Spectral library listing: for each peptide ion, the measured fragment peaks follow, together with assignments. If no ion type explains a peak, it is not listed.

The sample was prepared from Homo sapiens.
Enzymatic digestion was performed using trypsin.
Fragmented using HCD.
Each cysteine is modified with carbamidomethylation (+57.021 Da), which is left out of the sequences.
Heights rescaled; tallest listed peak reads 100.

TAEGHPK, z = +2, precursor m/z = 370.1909
70.066 (26) P immonium
74.061 (71) a1
84.045 (36) E-H2O immonium
84.082 (100) K-NH3 immonium
101.108 (7) K immonium
102.056 (44) E immonium
110.072 (52) H immonium
129.103 (45) y1-H2O
130.087 (23) y1-NH3
145.098 (94) a2
147.113 (35) y1
155.082 (21) b2-H2O
173.093 (39) b2
226.156 (7) y2-H2O
244.167 (30) y2
306.121 (9) int(EGH-H2O)
324.131 (22) int(EGH)
395.169 (7) int(AEGH)
438.249 (14) y4
549.280 (8) y5-H2O
567.290 (24) y5
Confidence: good, 90%

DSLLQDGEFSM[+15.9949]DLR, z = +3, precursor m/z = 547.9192
120.081 (100) F immonium
175.071 (7) a2
175.119 (18) y1
187.072 (8) int(GE)
199.180 (10) int(LL-CO)
201.124 (20) int(SL)
203.067 (7) b2
207.113 (5) int(FS-CO)
216.099 (4) int(QD-CO)
227.175 (6) int(LL)
235.108 (4) int(FS)
242.150 (6) int(LQ)
244.094 (4) int(QD)
288.204 (48) y2
298.141 (29) b3-H2O
316.150 (21) b3
403.229 (7) y3
429.235 (6) b4
550.267 (10) y4
573.301 (20) y5-CH4SO
637.300 (26) y5
720.369 (14) y6-CH4SO
784.370 (13) y6
970.438 (5) y8
1021.460 (5) y9-CH4SO
1085.452 (5) y9
Confidence: firm, 99%

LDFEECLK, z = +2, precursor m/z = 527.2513
84.045 (9) E-H2O immonium
84.082 (18) K-NH3 immonium
86.097 (100) L/I immonium
88.040 (4) D immonium
102.056 (8) E immonium
120.081 (38) F immonium
129.103 (14) y1-H2O
130.087 (8) y1-NH3
133.043 (3) C(cam) immonium
147.113 (12) y1
201.124 (35) a2
229.119 (12) b2
249.125 (4) int(FE-CO)
260.199 (4) y2
277.120 (4) int(FE)
420.228 (5) y3
531.262 (3) y4-H2O
549.272 (7) y4
678.314 (7) y5
825.384 (10) y6
940.409 (6) y7
Confidence: firm, 99%

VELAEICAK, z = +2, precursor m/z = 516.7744
72.082 (90) V immonium
84.045 (11) E-H2O immonium
84.082 (38) K-NH3 immonium
86.097 (100) L/I immonium
102.056 (21) E immonium
129.103 (29) y1-H2O
130.087 (14) y1-NH3
133.044 (4) C(cam) immonium
147.113 (28) y1
157.134 (10) int(LA-CO)
185.129 (10) int(LA)
200.140 (5) y2-H2O
201.086 (6) int(AE)
201.124 (81) a2
215.140 (6) int(EL-CO)
218.151 (9) y2
229.119 (77) b2
243.135 (6) int(EL)
246.129 (4) int(IC-CO)
274.120 (4) int(IC)
314.172 (12) int(ELA)
342.201 (6) b3
378.182 (29) y3
474.203 (4) int(AEIC)
491.266 (21) y4
620.309 (19) y5
691.346 (31) y6
804.431 (33) y7
933.474 (5) y8
Confidence: firm, 99%